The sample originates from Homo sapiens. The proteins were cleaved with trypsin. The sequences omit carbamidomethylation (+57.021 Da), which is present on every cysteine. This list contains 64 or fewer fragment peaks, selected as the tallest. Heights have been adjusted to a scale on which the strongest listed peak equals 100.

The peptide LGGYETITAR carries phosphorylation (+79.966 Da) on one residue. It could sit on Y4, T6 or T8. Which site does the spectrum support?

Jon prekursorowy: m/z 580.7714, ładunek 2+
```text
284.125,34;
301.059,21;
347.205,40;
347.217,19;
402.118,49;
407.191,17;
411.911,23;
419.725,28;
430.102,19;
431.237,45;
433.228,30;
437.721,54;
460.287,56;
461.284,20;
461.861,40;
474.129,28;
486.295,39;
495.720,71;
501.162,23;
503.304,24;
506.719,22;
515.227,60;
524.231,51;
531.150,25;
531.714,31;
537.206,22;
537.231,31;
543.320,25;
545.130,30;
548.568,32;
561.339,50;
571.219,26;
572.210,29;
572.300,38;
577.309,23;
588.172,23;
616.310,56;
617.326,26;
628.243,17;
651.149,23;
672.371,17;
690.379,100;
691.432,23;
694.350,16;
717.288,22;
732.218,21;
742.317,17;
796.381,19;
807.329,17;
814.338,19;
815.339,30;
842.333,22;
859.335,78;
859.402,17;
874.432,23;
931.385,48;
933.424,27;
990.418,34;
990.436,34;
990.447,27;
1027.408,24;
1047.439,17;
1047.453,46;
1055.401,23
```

The evidence from y5+ at 561.339 and y6+ at 690.379 fits Y4 and not T6. y4+ at 460.287, y5+ at 561.339 and y6+ at 690.379 can be matched with the modification on Y4, but not with it on T8. The answer is Y4, corresponding to LGGY(ph)ETITAR.

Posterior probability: 99%
Assigned peaks:
347.205  y3+
460.287  y4+
561.339  y5+
690.379  y6+
933.424  y7+
990.436  y8+
495.720  y8++
1047.453  y9+
524.231  y9++
814.338  b7+
543.320  y5-H2O+
672.371  y6-H2O+
515.227  y9-H2O++
430.102  int. GY(ph)E
474.129  int. Y(ph)ET
531.150  int. GY(ph)ET